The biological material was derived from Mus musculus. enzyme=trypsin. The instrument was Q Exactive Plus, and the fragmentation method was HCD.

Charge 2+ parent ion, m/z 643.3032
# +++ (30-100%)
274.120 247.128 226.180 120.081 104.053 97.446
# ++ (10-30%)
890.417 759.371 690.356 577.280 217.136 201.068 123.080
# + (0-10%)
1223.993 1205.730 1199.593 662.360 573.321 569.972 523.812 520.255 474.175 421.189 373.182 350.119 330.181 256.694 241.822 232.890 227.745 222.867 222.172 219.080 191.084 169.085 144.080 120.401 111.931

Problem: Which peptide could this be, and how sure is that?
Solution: LC[Carbamidomethyl]FVGLMSMID (0.99)

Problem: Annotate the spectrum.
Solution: 104.053 (immonium M), 120.081 (immonium F), 191.084 (int(MS-28)), 201.068 (int(MS-18)), 219.080 (int(MS)), 247.128 (y2), 274.120 (b2), 350.119 (int(MSM)), 421.189 (b3), 520.255 (b4), 577.280 (b5), 690.356 (b6), 890.417 (b8-18)

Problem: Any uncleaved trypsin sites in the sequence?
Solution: Zero missed sites.